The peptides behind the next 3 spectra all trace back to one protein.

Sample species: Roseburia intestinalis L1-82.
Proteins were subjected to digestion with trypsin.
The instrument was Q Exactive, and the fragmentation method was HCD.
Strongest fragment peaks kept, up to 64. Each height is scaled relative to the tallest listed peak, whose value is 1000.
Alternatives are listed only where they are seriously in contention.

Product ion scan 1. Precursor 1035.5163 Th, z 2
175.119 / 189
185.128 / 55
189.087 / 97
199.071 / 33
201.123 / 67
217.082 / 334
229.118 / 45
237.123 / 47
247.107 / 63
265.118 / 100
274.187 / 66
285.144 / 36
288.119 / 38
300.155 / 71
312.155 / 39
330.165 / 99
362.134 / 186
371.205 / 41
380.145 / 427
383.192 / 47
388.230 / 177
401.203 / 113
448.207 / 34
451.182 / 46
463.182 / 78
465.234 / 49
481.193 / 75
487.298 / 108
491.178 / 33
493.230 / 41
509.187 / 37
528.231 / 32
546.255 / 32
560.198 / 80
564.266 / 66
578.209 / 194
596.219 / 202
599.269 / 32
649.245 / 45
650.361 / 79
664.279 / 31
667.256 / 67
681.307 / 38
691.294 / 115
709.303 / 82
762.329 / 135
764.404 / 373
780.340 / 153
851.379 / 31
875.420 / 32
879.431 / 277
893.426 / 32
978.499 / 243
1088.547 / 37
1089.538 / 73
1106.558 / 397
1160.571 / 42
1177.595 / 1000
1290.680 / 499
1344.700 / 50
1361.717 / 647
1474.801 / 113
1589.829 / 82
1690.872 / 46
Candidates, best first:
- SEYTDIAIAQVDNYVNVR, 0.99
Annotation:
175.119 / 189 y1
185.128 / 55 int. IA
189.087 / 97 a2
199.071 / 33 b2-H2O
201.123 / 67 int. DI-CO
217.082 / 334 b2
229.118 / 45 int. DI
237.123 / 47 int. YT-CO
247.107 / 63 int. YT-H2O
265.118 / 100 int. YT
274.187 / 66 y2
285.144 / 36 ?
288.119 / 38 ?
300.155 / 71 int. DIA
312.155 / 39 int. TDI-H2O
330.165 / 99 int. TDI
362.134 / 186 b3-H2O
371.205 / 41 y3-NH3
380.145 / 427 b3
383.192 / 47 ?
388.230 / 177 y3
401.203 / 113 int. TDIA
448.207 / 34 ?
451.182 / 46 ?
463.182 / 78 b4-H2O
465.234 / 49 ?
481.193 / 75 b4
487.298 / 108 y4
491.178 / 33 ?
493.230 / 41 int. YTDI
509.187 / 37 int. EYTD
528.231 / 32 ?
546.255 / 32 ?
560.198 / 80 ?
564.266 / 66 ?
578.209 / 194 b5-H2O
596.219 / 202 b5
599.269 / 32 ?
649.245 / 45 ?
650.361 / 79 y5
664.279 / 31 ?
667.256 / 67 ?
681.307 / 38 a6
691.294 / 115 b6-H2O
709.303 / 82 b6
762.329 / 135 b7-H2O
764.404 / 373 y6
780.340 / 153 b7
851.379 / 31 ?
875.420 / 32 b8-H2O
879.431 / 277 y7
893.426 / 32 b8
978.499 / 243 y8
1088.547 / 37 y9-H2O
1089.538 / 73 y9-NH3
1106.558 / 397 y9
1160.571 / 42 y10-NH3
1177.595 / 1000 y10
1290.680 / 499 y11
1344.700 / 50 y12-NH3
1361.717 / 647 y12
1474.801 / 113 y13
1589.829 / 82 y14
1690.872 / 46 y15

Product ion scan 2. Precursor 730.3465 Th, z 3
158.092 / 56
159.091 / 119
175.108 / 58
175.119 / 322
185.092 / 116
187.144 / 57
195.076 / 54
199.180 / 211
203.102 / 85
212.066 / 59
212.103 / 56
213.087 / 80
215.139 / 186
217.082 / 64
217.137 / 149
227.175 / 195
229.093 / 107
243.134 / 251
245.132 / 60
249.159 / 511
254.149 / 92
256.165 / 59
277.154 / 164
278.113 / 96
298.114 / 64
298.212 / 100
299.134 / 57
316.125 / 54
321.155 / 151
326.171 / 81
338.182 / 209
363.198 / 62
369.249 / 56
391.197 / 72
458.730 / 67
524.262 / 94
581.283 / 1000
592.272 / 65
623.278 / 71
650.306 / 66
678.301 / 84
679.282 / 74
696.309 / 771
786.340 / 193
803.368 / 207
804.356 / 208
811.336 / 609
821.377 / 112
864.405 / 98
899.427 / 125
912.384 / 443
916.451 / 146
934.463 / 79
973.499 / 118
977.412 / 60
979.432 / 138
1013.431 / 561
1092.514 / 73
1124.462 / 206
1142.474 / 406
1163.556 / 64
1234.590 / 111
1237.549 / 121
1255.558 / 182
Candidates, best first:
- LYNNSAGTILETTDN(deam)GWYR, 0.99
Annotation:
158.092 / 56 y1-NH3
159.091 / 119 immonium W
175.108 / 58 int. TT-CO
175.119 / 322 y1
185.092 / 116 int. TT-H2O
187.144 / 57 int. TI-CO
195.076 / 54 ?
199.180 / 211 int. IL-CO
203.102 / 85 int. TT
212.066 / 59 ?
212.103 / 56 ?
213.087 / 80 ?
215.139 / 186 int. TI
217.082 / 64 int. TD
217.137 / 149 ?
227.175 / 195 int. IL
229.093 / 107 int. NN
243.134 / 251 int. LE
245.132 / 60 ?
249.159 / 511 a2
254.149 / 92 ?
256.165 / 59 ?
277.154 / 164 b2
278.113 / 96 int. YN
298.114 / 64 int. NNS-H2O
298.212 / 100 ?
299.134 / 57 ?
316.125 / 54 int. NNS
321.155 / 151 y2-NH3
326.171 / 81 ?
338.182 / 209 y2
363.198 / 62 a3
369.249 / 56 ?
391.197 / 72 b3
458.730 / 67 ?
524.262 / 94 y3
581.283 / 1000 y4
592.272 / 65 b5
623.278 / 71 ?
650.306 / 66 ?
678.301 / 84 ?
679.282 / 74 y5-NH3
696.309 / 771 y5
786.340 / 193 ?
803.368 / 207 b8-H2O
804.356 / 208 b8-NH3
811.336 / 609 y6
821.377 / 112 b8
864.405 / 98 ?
899.427 / 125 ?
912.384 / 443 y7
916.451 / 146 b9-H2O
934.463 / 79 b9
973.499 / 118 ?
977.412 / 60 ?
979.432 / 138 ?
1013.431 / 561 y8
1092.514 / 73 ?
1124.462 / 206 y9-H2O
1142.474 / 406 y9
1163.556 / 64 ?
1234.590 / 111 ?
1237.549 / 121 y10-H2O
1255.558 / 182 y10

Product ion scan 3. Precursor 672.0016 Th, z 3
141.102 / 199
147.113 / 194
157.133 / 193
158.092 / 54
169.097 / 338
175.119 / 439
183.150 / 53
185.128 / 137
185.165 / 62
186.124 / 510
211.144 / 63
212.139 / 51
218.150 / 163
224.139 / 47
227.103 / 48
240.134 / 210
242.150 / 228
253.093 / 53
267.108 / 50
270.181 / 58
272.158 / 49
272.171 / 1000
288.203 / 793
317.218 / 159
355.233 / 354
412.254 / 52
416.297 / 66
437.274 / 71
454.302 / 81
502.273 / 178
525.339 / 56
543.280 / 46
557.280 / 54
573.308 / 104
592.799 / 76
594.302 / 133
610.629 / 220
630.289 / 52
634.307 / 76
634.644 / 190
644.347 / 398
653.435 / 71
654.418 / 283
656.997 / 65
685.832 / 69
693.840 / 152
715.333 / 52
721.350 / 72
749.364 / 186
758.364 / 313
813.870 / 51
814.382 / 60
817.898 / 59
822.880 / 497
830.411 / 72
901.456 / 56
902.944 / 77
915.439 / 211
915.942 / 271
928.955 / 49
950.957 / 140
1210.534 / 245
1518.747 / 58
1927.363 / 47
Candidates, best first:
- LAK(cam)EEAEREAADAAANAAR, 0.90
Annotation:
141.102 / 199 ?
147.113 / 194 ?
157.133 / 193 a2
158.092 / 54 y1-NH3
169.097 / 338 ?
175.119 / 439 y1
183.150 / 53 ?
185.128 / 137 b2
185.165 / 62 ?
186.124 / 510 ?
211.144 / 63 ?
212.139 / 51 ?
218.150 / 163 ?
224.139 / 47 ?
227.103 / 48 ?
240.134 / 210 ?
242.150 / 228 ?
253.093 / 53 ?
267.108 / 50 ?
270.181 / 58 ?
272.158 / 49 ?
272.171 / 1000 ?
288.203 / 793 ?
317.218 / 159 ?
355.233 / 354 ?
412.254 / 52 ?
416.297 / 66 ?
437.274 / 71 ?
454.302 / 81 ?
502.273 / 178 y5
525.339 / 56 ?
543.280 / 46 ?
557.280 / 54 b9^2
573.308 / 104 y6
592.799 / 76 b10^2
594.302 / 133 ?
610.629 / 220 y17^3
630.289 / 52 ?
634.307 / 76 y18^3
634.644 / 190 ?
644.347 / 398 y7
653.435 / 71 ?
654.418 / 283 ?
656.997 / 65 ?
685.832 / 69 b12^2
693.840 / 152 y14^2
715.333 / 52 ?
721.350 / 72 b13^2
749.364 / 186 ?
758.364 / 313 y15^2
813.870 / 51 y16-H2O^2
814.382 / 60 ?
817.898 / 59 ?
822.880 / 497 y16^2
830.411 / 72 y9
901.456 / 56 y10
902.944 / 77 ?
915.439 / 211 y17^2
915.942 / 271 y17^2 M+1
928.955 / 49 ?
950.957 / 140 y18^2
1210.534 / 245 ?
1518.747 / 58 ?
1927.363 / 47 ?

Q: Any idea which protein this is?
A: Gamma-DL-glutamyl hydrolase (pgdS, C7G5B1).

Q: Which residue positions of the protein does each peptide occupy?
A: SEYTDIAIAQVDNYVNVR (88-105), LYNNSAGTILETTDNGWYR (118-136), LAKEEAEREAADAAANAAR (243-261).

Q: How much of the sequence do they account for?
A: 56 of its 398 residues (14%).